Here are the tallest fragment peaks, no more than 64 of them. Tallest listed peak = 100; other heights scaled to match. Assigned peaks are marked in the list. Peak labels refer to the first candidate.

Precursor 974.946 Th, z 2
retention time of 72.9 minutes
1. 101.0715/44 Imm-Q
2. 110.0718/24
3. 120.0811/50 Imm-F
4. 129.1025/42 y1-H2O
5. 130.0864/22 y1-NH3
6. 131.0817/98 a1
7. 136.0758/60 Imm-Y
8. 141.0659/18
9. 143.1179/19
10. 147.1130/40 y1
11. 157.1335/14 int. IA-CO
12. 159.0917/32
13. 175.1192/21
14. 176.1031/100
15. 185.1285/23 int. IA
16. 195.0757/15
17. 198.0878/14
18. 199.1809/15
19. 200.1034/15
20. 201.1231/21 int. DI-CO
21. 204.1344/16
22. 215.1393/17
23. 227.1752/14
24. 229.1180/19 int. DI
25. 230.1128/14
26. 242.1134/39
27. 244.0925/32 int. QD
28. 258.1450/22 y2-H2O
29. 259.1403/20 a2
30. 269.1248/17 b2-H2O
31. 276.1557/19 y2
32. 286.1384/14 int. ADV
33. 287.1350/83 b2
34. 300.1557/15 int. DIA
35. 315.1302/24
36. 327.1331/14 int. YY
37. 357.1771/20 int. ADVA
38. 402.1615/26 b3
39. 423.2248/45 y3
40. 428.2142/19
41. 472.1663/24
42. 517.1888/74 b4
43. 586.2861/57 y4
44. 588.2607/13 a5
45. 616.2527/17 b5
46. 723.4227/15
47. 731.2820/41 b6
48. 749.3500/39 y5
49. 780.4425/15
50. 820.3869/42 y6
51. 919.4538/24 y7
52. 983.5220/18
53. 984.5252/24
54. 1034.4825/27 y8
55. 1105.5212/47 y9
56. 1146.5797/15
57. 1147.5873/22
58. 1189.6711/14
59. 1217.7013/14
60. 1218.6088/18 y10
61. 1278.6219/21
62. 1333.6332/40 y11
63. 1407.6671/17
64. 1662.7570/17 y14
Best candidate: [+57.0215]-TQDDVDIADVAYYFEK, 0.75
Measured neutral mass: 1947.877 Da

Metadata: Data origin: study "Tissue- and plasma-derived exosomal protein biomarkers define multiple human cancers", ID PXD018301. Organisms in this study: Homo sapiens and Mus musculus. The sample: strain: 4T1 (breast cancer cell line); material: exosomes from cell culture supernatant; extract: sequential ultracentrifugation, tryptic digest. The digestion used trypsin. The peptide ions were fragmented by HCD.